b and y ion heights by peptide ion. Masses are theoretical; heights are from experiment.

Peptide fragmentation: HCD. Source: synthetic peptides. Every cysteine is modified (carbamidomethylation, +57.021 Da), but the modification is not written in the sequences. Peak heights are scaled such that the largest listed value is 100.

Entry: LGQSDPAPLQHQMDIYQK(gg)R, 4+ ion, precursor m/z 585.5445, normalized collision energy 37
171.113,22 [b2] 175.119,52 [y1] 299.171,27 [b3] 354.693,8 [y4 2+] 386.203,14 [b4]
417.257,39 [y2] 501.230,83 [b5] 545.315,82 [y3] 557.619,5 [y12 3+] 598.283,14 [b6]
666.828,32 [y9 2+] 669.320,16 [b7] 708.379,100 [y4] 722.353,28 [b18 3+] 730.857,11 [y10 2+]
787.399,17 [y11 2+] 821.463,56 [y5] 835.925,77 [y12 2+] 871.444,12 [y13 2+] 879.457,8 [b9]
919.970,16 [y14 2+] 936.490,49 [y6] 977.484,14 [y15 2+] 1067.530,56 [y7] 1195.589,55 [y8]
1332.648,40 [y9] 1460.706,8 [y10]

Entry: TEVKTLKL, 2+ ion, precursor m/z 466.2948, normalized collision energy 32
132.102,23 [y1] 231.098,100 [b2] 260.197,28 [y2] 301.715,2 [y5 2+] 330.166,10 [b3]
351.250,11 [y6 2+] 373.281,8 [y3] 400.747,6 [b7 2+] 415.771,6 [y7 2+] 458.261,8 [b4]
474.329,21 [y4] 559.309,15 [b5] 602.424,35 [y5] 672.393,14 [b6] 701.492,57 [y6]
800.488,3 [b7] 830.535,9 [y7]

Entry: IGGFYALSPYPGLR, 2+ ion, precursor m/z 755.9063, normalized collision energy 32
171.113,8 [b2] 175.119,8 [y1] 228.134,23 [b3] 345.224,2 [y3] 375.203,8 [b4]
442.277,25 [y4] 538.266,3 [b5] 605.341,4 [y5] 609.303,13 [b6] 702.393,85 [y6]
722.387,1 [b7] 789.425,100 [y7] 902.509,64 [y8] 973.547,64 [y9] 1136.610,38 [y10]
1283.678,2 [y11] 1340.700,2 [y12] 1397.721,6 [y13]

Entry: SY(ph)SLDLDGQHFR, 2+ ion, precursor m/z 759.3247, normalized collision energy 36
175.119,52 [y1] 322.187,21 [y2] 331.069,100 [b2] 418.101,56 [b3] 459.246,21 [y3]
587.305,4 [y4] 644.326,89 [y5] 646.212,4 [b5] 759.353,75 [y6] 872.437,52 [y7]
987.464,70 [y8] 1100.548,15 [y9] 1187.580,30 [y10]

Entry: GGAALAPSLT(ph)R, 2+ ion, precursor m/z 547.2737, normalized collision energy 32
115.050,3 [b2] 175.119,19 [y1] 186.087,62 [b3] 257.124,75 [b4] 327.155,9 [y5 2+]
370.208,29 [b5] 441.246,17 [b6] 490.252,3 [y9 2+] 538.298,6 [b7] 556.249,6 [y4]
653.302,100 [y5] 724.339,59 [y6] 837.423,37 [y7] 908.460,7 [y8] 979.497,9 [y9]

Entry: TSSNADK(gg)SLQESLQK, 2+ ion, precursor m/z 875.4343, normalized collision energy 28
147.113,15 [y1] 189.087,11 [b2] 275.171,25 [y2] 276.119,1 [b3] 388.255,15 [y3]
390.162,10 [b4] 461.199,22 [b5] 475.287,42 [y4] 576.226,17 [b6] 587.825,6 [y9 2+]
604.330,39 [y5] 645.338,7 [y10 2+] 680.857,15 [y11 2+] 681.810,3 [b12 2+] 732.389,42 [y6]
737.878,22 [y12 2+] 781.394,53 [y13 2+] 802.382,3 [b14 2+] 824.910,15 [y14 2+] 845.473,35 [y7]
905.396,8 [b8] 932.505,100 [y8] 1018.480,11 [b9] 1146.539,12 [b10] 1174.643,36 [y9]
1275.581,10 [b11] 1289.670,49 [y10] 1360.707,27 [y11] 1362.613,4 [b12] 1474.750,5 [y12]
1475.697,10 [b13] 1561.782,3 [y13] 1603.756,3 [b14]

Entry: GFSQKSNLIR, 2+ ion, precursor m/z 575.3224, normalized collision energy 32
175.119,33 [y1] 205.097,37 [b2] 288.203,11 [y2] 292.129,14 [b3] 365.732,9 [y6 2+]
401.287,7 [y3] 420.188,3 [b4] 429.761,4 [y7 2+] 473.277,59 [y8 2+] 515.330,16 [y4]
546.812,16 [y9 2+] 602.362,100 [y5] 635.315,3 [b6] 730.457,81 [y6] 858.516,26 [y7]
862.442,5 [b8] 945.548,52 [y8] 975.526,2 [b9]

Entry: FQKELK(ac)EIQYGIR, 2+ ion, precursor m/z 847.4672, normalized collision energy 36
175.119,29 [y1] 276.134,43 [b2] 345.224,18 [y3] 404.229,6 [b3] 508.288,23 [y4]
533.272,30 [b4] 636.346,33 [y5] 646.356,8 [b5] 709.904,19 [y11 2+] 749.430,52 [y6]
878.473,76 [y7] 1048.579,88 [y8] 1161.663,100 [y9] 1290.705,100 [y10] 1418.800,57 [y11]

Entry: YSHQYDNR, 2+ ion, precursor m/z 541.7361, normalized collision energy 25
175.119,2 [y1] 251.103,3 [b2] 289.162,44 [y2] 388.162,12 [b3] 404.189,2 [y3]
416.688,100 [y6 2+] 460.204,20 [y7 2+] 516.220,11 [b4] 567.252,14 [y4] 695.311,21 [y5]
794.310,23 [b6] 832.370,5 [y6]

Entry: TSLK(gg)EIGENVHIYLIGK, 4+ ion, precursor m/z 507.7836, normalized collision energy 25
147.113,1 [y1] 189.087,9 [b2] 204.134,5 [y2] 272.658,5 [b4 2+] 302.171,1 [b3]
317.218,2 [y3] 337.179,4 [b5 2+] 393.721,3 [b6 2+] 414.900,2 [y11 3+] 422.258,2 [y7 2+]
452.594,5 [y12 3+] 471.792,1 [y8 2+] 528.814,7 [y9 2+] 544.309,3 [b4] 576.321,13 [y14 3+]
593.335,9 [y10 2+] 614.016,29 [y15 3+] 621.846,100 [y11 2+] 643.026,11 [y16 3+] 673.352,18 [b5]
678.388,20 [y12 2+] 706.450,3 [y6] 742.909,9 [y13 2+] 786.436,1 [b6] 843.509,5 [y7]
863.978,2 [y14 2+]